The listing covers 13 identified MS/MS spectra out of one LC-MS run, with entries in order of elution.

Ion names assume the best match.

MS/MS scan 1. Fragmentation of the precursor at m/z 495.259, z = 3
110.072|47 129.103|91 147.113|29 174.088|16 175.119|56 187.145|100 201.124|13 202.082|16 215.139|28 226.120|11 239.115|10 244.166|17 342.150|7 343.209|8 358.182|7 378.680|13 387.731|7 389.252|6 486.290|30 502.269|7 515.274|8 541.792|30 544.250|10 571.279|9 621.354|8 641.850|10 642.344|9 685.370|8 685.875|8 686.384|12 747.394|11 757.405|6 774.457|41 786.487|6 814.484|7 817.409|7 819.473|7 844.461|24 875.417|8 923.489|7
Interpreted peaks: y1 (175.12); y3 (343.21); y7 (686.38); y9 (844.46); y11++ (541.79); y13++ (641.85); y14++ (685.37); b2 (202.08); b12++ (571.28); a2 (174.09); imm. H (110.07); y14++ isotope (685.88)
Plausible peptides:
* NSSITHGTGGTKAPR (confidence 99%)

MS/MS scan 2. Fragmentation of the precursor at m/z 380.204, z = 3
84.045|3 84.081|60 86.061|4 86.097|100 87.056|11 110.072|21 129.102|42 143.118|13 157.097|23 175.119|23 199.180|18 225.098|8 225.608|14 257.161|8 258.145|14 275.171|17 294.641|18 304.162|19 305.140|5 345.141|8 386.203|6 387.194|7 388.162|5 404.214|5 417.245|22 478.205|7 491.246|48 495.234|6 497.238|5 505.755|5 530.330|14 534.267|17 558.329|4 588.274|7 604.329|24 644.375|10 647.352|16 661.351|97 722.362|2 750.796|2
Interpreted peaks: y1 (175.12); y2 (304.16); y3 (417.25); y4 (530.33); y5 (644.38); y8++ (505.76); b4 (495.23); b5++ (305.14); b6 (722.36); y8-NH3++ (497.24); b4-NH3 (478.21); imm. E-H2O (84.05); imm. K-NH3 (84.08); imm. L/I (86.10); imm. N (87.06); imm. H (110.07)
Plausible peptides:
* KDNHNLIER (confidence 99%)

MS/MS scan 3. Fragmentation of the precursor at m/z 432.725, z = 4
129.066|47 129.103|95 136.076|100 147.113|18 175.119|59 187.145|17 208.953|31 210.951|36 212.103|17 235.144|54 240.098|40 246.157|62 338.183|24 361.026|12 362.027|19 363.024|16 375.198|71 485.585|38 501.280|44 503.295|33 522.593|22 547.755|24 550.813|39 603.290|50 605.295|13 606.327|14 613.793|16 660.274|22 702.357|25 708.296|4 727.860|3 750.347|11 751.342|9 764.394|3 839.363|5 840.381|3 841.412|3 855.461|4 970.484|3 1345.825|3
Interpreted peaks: y1 (175.12); y2 (246.16); y3 (375.20); y4 (503.30); y8++ (501.28); y9++ (550.81); y10-NH3++ (606.33); b2-NH3 (240.10); b9-H2O++ (547.76)
Plausible peptides:
* QQQDQVDRNIKEAR (confidence 90%)

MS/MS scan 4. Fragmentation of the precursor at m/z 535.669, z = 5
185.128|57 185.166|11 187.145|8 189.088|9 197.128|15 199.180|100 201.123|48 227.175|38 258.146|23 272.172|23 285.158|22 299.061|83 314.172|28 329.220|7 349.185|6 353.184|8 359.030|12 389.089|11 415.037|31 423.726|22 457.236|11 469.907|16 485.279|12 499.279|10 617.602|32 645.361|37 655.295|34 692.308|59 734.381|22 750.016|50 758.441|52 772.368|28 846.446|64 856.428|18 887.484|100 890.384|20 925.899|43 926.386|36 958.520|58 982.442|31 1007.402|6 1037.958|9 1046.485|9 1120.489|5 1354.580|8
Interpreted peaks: y3 (349.19); y7 (772.37); y15++ (890.38); y16++ (925.90); y16+++ (617.60); y17++ (982.44); y17+++ (655.30); y18++ (1046.49); y20+++ (750.02); b2 (227.18); y18-NH3++ (1037.96); a2 (199.18); internal SLG (258.15); internal GVQ (285.16)
Plausible peptides:
* LLSLGVQLAEDDRHSHMTQGHSSR (confidence 90%)
Likely also present: LAELQEQLK [z=2] - b2 (185.13); b3 (314.17); y5 (645.36); y6 (758.44); y7 (887.48); y8 (958.52)

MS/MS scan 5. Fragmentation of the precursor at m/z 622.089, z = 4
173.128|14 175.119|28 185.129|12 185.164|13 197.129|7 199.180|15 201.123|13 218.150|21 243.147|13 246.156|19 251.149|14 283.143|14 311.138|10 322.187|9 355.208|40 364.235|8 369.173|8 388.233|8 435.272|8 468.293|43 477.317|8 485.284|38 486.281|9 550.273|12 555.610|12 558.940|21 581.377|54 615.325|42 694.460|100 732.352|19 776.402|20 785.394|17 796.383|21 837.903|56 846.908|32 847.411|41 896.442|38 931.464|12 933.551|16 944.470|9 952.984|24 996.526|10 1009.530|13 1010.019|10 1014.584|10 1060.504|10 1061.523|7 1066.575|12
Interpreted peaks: y2 (218.15); y3 (355.21); y4 (468.29); y5 (581.38); y6 (694.46); b12++ (732.35); b13++ (796.38); b14++ (846.91); b15++ (896.44); b16++ (952.98); b17++ (1009.53); y2-NH3 (201.12); b14-H2O++ (837.90); b16-NH3++ (944.47); internal LH (251.15); internal LHA (322.19); internal ILH (364.24); internal ILHA (435.27); internal LILH (477.32); b14++ isotope (847.41)
Plausible peptides:
* EAMRNYLKERGDQTVLILHAK (confidence 90%)

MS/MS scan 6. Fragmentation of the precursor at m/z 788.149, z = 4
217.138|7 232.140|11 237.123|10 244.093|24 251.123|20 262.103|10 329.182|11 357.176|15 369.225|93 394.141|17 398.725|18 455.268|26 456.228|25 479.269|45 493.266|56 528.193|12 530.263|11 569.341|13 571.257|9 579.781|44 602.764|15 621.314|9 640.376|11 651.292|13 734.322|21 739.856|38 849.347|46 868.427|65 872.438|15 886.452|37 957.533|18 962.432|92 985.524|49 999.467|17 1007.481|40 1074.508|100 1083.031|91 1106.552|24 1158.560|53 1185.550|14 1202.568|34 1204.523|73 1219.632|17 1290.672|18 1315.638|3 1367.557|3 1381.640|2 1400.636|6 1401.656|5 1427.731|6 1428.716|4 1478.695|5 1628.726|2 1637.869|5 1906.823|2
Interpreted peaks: y9 (1007.48); y10 (1106.55); y11 (1219.63); y12 (1290.67); y13 (1427.73); y15 (1637.87); y20++ (1083.03); b8 (872.44); b9 (985.52); b9++ (493.27); b9+++ (329.18); y20-NH3++ (1074.51); a9 (957.53); internal PGEDE (528.19)
Plausible peptides:
* VGRKDGQMLPGEDEPLHALVTANTMENVK (confidence 90%)
Likely also present: DSFDDRGPSLNPVLDYDHGSR [z=3] - y4 (456.23); y5 (571.26); y6 (734.32); y7 (849.35); y8 (962.43); y10 (1158.56); b11 (1204.52); b13 (1400.64)

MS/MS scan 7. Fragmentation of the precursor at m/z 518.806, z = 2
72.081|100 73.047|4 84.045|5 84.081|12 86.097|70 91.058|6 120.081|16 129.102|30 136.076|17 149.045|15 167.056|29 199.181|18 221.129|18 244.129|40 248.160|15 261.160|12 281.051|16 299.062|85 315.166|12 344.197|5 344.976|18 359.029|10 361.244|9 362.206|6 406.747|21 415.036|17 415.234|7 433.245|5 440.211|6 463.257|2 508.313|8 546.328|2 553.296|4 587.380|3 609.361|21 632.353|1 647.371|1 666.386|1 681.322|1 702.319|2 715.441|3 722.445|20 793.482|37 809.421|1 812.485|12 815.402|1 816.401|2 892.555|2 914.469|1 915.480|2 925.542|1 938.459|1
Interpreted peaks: y2 (248.16); y3 (361.24); y4 (508.31); y5 (609.36); y6 (722.45); y7 (793.48); y8 (892.56); b3 (244.13); b4 (315.17); y1-H2O (129.10); internal FL (261.16); internal ITF-H2O (344.20); internal ITF (362.21); internal AITF (433.25); internal TFLT (463.26); imm. V (72.08); imm. K-NH3 (84.08); imm. L/I (86.10); imm. F (120.08)
Plausible peptides:
* SGVAITFLTK (confidence 99%)

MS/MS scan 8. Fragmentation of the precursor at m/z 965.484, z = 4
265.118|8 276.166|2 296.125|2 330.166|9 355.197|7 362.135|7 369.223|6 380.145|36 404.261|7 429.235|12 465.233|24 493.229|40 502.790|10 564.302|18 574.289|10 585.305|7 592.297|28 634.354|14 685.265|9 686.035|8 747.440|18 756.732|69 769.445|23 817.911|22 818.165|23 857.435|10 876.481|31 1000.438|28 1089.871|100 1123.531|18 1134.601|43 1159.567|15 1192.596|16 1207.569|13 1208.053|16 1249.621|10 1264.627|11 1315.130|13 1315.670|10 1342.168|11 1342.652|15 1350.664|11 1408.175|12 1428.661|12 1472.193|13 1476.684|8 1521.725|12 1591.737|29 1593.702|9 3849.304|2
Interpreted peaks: y2 (276.17); y3 (404.26); y5 (634.35); y6 (747.44); y7 (876.48); y8++ (502.79); y17+++ (686.04); y19++ (1134.60); y19+++ (756.73); y21++ (1249.62); y23++ (1342.17); y26++ (1521.73); y28+++ (1089.87); b2 (265.12); b3 (380.15); b4 (493.23); b5 (592.30); b13 (1476.68); b14 (1591.74); b3-H2O (362.14); b5-H2O (574.29); b8-NH3++ (465.23); b10-NH3 (1159.57); a5 (564.30); internal TDL (330.17); internal PKE (355.20); internal TDLV (429.24); internal PKEVM (585.31)
Plausible peptides:
* YTDLVPKEVMNADDPDLQRPDEEAIKEITEKTR (confidence 99%)

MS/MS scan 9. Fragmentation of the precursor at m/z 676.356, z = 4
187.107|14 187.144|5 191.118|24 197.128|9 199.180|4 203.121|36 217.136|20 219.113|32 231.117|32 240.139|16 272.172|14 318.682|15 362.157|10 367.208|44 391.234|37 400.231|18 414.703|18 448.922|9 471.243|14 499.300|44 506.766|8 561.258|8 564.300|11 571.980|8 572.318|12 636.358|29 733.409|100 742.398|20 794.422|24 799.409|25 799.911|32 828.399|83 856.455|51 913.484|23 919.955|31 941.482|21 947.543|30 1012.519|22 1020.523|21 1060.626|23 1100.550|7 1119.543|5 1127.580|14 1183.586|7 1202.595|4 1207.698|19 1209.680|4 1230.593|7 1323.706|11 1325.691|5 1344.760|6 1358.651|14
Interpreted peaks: y2 (272.17); y3 (400.23); y4 (499.30); y5 (636.36); y5++ (318.68); y6 (733.41); y6++ (367.21); y8 (947.54); y9 (1060.63); y10 (1207.70); y11 (1344.76); y11+++ (448.92); y14+++ (564.30); b5++ (240.14); b8 (828.40); b8++ (414.70); b9 (941.48); b9++ (471.24); b10 (1012.52); b10++ (506.77); b12 (1230.59); b13 (1358.65); b17-H2O++ (919.96); a9 (913.48); a12 (1202.60)
Plausible peptides:
* ARGPPFSDLASMQHFITLPHVQPR (confidence 99%)

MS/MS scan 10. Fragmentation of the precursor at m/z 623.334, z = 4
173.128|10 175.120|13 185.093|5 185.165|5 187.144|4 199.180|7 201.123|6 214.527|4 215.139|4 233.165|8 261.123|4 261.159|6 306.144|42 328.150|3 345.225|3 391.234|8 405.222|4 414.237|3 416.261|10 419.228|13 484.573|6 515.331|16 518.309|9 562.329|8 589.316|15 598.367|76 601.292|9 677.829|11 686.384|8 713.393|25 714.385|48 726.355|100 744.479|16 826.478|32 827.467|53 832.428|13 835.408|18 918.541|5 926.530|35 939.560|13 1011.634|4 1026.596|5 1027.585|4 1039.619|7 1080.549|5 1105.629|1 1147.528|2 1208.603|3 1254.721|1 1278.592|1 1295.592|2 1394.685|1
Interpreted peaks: y1 (175.12); y5 (589.32); y8+++ (328.15); y12++ (677.83); y13++ (726.36); y13+++ (484.57); y15++ (832.43); b5 (601.29); b6 (714.39); b7 (827.47); b7++ (414.24); b8 (926.53); b9 (1039.62); b20++ (1080.55); b7-H2O++ (405.22); a6 (686.38); internal SI-CO (173.13); internal PS (185.09); internal TL-CO (187.14); internal SI (201.12); internal TL (215.14)
Plausible peptides:
* IRDESIIVIPSTLAFMDSGNRR (confidence 90%)
Likely also present: LIPHAVLPPTVDVVALGR [z=3] - y3 (345.23); y4 (416.26); y5 (515.33); b7 (744.48); y10 (1026.60)

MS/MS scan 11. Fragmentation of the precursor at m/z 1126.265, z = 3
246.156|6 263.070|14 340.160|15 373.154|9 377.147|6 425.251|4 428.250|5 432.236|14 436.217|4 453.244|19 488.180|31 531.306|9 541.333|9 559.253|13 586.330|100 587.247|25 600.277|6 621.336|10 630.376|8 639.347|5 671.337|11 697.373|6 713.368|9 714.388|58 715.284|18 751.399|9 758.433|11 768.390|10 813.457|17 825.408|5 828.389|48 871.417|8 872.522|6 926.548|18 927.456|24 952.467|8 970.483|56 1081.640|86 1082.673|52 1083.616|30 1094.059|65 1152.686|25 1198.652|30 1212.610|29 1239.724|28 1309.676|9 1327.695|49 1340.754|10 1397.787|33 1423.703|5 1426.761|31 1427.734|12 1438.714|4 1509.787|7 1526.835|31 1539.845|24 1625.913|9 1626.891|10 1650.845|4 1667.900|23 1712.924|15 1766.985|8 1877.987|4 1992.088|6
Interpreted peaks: y2 (246.16); y3 (432.24); y4 (531.31); y5 (630.38); y6 (758.43); y9 (1081.64); y9++ (541.33); y10 (1152.69); y11 (1239.72); y12 (1340.75); y13 (1397.79); y14 (1526.84); y15 (1625.91); y15++ (813.46); y16 (1712.92); b11 (1212.61); b12 (1309.68); y14-NH3 (1509.79); internal PGAN (340.16); internal PTTK (428.25); internal PGANL (453.24)
Plausible peptides:
* EIPTTKQEGEVPGANLSVEGTSAPLLQVVWAR (confidence 90%)

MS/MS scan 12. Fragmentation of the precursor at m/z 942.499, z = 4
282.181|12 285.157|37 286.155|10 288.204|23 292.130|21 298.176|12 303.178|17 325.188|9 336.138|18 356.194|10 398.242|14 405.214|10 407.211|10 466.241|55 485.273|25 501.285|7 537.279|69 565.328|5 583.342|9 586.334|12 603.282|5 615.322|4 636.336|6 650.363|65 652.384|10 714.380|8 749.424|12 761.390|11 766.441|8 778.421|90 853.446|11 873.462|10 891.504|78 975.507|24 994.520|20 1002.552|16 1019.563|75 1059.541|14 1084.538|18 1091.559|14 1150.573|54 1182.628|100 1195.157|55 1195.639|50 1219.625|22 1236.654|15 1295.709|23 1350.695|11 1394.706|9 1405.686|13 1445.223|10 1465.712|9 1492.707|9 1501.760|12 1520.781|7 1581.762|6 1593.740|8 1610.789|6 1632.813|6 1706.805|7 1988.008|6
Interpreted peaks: y2 (303.18); y3 (466.24); y4 (537.28); y5 (650.36); y6 (778.42); y7 (891.50); y8 (1019.56); y9 (1182.63); y10 (1295.71); y22++ (1350.70); b3 (285.16); b4 (398.24); b5 (485.27); b8 (766.44); b23++ (1236.65); y2-NH3 (286.16); y6-NH3 (761.39); y12-NH3 (1520.78); b7-NH3 (636.34); b8-NH3 (749.42); internal PAL (282.18); internal YQ (292.13); internal LSP (298.18); internal PIN (325.19); internal LNQ (356.19); internal QLY (405.21); internal PALLTS (583.34)
Plausible peptides:
* NIGLSPALLTSPINPQHMTMLNQLYQLQLAYQR (confidence 90%)

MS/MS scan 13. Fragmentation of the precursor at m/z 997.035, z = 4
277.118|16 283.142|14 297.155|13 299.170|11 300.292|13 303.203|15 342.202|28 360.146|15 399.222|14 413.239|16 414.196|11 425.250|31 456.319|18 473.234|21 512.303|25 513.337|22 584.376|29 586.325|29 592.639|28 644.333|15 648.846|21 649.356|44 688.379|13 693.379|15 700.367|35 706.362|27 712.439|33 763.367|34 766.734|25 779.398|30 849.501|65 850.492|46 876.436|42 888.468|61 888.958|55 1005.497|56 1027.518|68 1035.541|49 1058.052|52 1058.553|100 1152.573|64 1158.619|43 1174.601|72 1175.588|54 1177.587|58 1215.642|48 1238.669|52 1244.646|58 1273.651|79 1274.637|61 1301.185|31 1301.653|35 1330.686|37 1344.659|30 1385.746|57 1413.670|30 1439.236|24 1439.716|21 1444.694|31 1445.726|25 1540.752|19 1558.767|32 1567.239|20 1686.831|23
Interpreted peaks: y4 (456.32); y5 (513.34); y6 (584.38); y7 (712.44); y8 (849.50); y8++ (425.25); y11 (1238.67); y12 (1385.75); y12++ (693.38); b11 (1027.52); b12 (1174.60); b13 (1273.65); b14 (1330.69); b15 (1444.69); b16++ (779.40); b17 (1686.83); b21++ (1058.55); b16-NH3 (1540.75); internal GNLE (414.20)
Plausible peptides:
* GAAAAEADRTLFVGNLETKVTEELLFELFHQAGPVIK (confidence 90%)

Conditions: The specimen is from Mus musculus. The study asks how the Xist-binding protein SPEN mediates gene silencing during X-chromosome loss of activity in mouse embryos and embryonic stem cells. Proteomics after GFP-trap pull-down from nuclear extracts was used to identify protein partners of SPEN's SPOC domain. Proteolytic enzyme: trypsin. For these measurements the instrument was Q Exactive HF-X and fragmentation was done by HCD.